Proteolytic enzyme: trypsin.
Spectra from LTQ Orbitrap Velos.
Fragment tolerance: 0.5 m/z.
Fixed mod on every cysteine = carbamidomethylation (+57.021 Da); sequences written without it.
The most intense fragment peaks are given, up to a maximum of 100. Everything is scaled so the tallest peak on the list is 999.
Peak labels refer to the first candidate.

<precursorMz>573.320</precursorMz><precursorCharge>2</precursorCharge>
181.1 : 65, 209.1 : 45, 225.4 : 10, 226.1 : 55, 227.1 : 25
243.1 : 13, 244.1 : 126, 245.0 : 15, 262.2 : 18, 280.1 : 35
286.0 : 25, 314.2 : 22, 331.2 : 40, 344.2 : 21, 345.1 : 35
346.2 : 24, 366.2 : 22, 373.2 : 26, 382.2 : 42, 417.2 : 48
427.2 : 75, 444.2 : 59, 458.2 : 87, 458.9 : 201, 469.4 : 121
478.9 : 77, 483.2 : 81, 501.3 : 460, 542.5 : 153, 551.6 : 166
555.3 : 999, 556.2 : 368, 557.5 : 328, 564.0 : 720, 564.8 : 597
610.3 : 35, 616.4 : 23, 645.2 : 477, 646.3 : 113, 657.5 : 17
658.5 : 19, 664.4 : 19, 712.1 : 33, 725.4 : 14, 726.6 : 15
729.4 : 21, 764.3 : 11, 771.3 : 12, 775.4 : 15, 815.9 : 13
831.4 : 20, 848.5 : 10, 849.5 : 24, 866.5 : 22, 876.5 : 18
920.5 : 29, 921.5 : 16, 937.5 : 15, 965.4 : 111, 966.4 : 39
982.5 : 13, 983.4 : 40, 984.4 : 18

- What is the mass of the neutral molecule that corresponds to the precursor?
  The value is 1144.625 Da, the product of (m/z − 1.00728) and 2.

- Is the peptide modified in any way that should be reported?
  Reportable modification: yes; a heavy SILAC label on R9 and a heavy SILAC label on R10.

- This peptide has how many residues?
  Peptide length = 10 residues.

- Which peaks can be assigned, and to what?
  501.3 y_4+, 616.4 y_5+, 729.4 y_6+, 866.5 y_7+, 469.4 y_8++, 209.1 b_2+, 280.1 b_3+, 417.2 b_4+, 645.2 b_6+, 965.4 b_9+, 382.2 y_3-H2O+, 849.5 y_7-NH3+, 920.5 y_8-NH3+, 483.2 y_4-H2O+ or b_9++, 564.0 prec-H2O++, 646.3 b_6+ iso1, 921.5 y_8-NH3+ iso1, 966.4 b_9+ iso1

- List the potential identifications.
    AHAHLDTGR[Label:13C(6)]R[Label:13C(6)] (99%)

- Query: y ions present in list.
  y4, y5, y6, y7 and y8.

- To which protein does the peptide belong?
  Neutral alpha-glucosidase AB (GANAB, Q14697), residues 675 to 684.